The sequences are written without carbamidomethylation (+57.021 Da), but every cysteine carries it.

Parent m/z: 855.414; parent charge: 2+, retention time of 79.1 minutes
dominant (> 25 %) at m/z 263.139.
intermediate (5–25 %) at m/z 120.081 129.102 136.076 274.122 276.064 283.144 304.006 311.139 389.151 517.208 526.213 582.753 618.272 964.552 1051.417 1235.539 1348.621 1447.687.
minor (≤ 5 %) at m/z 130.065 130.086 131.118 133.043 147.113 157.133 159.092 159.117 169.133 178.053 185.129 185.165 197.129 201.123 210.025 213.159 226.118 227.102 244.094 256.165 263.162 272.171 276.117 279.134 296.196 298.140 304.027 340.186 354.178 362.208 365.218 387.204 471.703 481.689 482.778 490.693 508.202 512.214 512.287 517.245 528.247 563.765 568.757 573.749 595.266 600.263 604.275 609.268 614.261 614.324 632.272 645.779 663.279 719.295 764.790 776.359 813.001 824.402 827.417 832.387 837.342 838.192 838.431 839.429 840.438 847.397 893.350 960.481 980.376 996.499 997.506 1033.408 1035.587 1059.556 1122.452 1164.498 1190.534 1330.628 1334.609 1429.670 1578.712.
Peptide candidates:
#1 DCIKDCTSALALVPF - 99%
PTMs: only the fixed ones
Intensity explained: 61%
Source protein: Mitochondrial import receptor subunit TOM34 (TOMM34, Q15785)
Protein positions: 69-83
Neutral mass: 1708.813 Da
Termini: one end was not made by the enzyme
Peaks accounted for: y2 = 263.139, y3 = 362.208, b2 = 276.064, b3 = 389.151, b4 = 517.245, b5 = 632.272, b7 = 893.350, b8 = 980.376, b8++ = 490.693, b9 = 1051.417, b9++ = 526.213, b10 = 1164.498, b10++ = 582.753, b11 = 1235.539, b11++ = 618.272, b12 = 1348.621, b13 = 1447.687, b5-H2O = 614.261, b8-H2O++ = 481.689, b9-H2O = 1033.408, b9-H2O++ = 517.208, b10-H2O++ = 573.749, b11-H2O++ = 609.268, b13-H2O = 1429.670, a5 = 604.275, internal AL-CO = 157.133, internal VP-CO = 169.133, internal AL = 185.129, internal LV-CO = 185.165, internal VP = 197.129, internal LV = 213.159, internal ALA = 256.165, internal CI = 274.122, imm(F) = 120.081, imm(C(cam)) = 133.043

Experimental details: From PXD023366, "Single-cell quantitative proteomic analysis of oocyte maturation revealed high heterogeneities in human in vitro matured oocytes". The sample originates from Homo sapiens. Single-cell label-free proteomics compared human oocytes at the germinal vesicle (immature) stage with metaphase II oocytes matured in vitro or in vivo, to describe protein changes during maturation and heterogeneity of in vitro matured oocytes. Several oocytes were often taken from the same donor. Cleaved with trypsin. Acquisition: HCD on Q Exactive HF.